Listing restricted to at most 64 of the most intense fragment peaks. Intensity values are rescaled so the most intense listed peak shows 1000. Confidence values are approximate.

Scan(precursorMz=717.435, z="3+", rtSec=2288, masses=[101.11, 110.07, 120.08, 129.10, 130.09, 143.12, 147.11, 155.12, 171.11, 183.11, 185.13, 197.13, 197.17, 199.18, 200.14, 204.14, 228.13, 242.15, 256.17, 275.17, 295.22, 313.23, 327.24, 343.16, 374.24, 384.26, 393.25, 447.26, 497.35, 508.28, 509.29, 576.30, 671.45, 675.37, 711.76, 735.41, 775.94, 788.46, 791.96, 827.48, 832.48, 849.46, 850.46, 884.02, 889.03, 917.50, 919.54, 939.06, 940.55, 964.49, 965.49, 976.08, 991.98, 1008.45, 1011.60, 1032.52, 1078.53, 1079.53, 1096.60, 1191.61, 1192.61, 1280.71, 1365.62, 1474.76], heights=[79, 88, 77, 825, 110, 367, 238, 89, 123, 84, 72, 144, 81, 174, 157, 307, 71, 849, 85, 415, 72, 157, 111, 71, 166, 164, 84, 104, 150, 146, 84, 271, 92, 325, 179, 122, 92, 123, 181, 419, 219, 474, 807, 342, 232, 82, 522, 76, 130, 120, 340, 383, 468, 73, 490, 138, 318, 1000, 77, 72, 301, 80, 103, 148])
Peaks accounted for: 147.11 (y1); 204.14 (y2); 275.17 (y3); 374.24 (y4); 671.45 (y7); 940.55 (y10); 735.41 (y14(2+)); 791.96 (y15(2+)); 827.48 (y16(2+)); 884.02 (y17(2+)); 919.54 (y18(2+)); 976.08 (y19(2+)); 1011.60 (y20(2+)); 200.14 (b2); 313.23 (b3); 384.26 (b4); 497.35 (b5); 775.94 (b15(2+)); 832.48 (b16(2+)); 889.03 (b17(2+)); 129.10 (y1-H2O); 130.09 (y1-NH3); 183.11 (b2-NH3); 295.22 (b3-H2O); 101.11 (a1); 711.76 (precursor-NH3(3+)); 256.17 (AIA internal)
Candidate: KAIALALEMLRPGDALLVAGK - 0.99
Modifications: none
Elemental formula: C97H172N26O26S
Monoisotopic mass: 2149.2657 Da
Intensity explained: 44%
Cleavages seen: 15 of 20
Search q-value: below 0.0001
Probably co-isolated: GLGNAEHPTMLDELVEATGAK (3+), giving 171.11 (b2); 228.13 (b3); 447.26 (y5); 576.30 (y6); 675.37 (y7); 788.46 (y8); 917.50 (y9); 1032.52 (y10); 1365.62 (b13); 1474.76 (y14)

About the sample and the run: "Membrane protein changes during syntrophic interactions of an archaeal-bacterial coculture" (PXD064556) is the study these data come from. Species listed for the study: Nitratidesulfovibrio vulgaris str. Hildenborough and Methanococcus maripaludis S2. Conditions of this sample: material: whole cells; medium: CCMA medium, anaerobic, 37 °C; time: stationary phase. Digestion of the proteins employed trypsin. Instrument: Orbitrap Exploris 480 (fragmentation by HCD).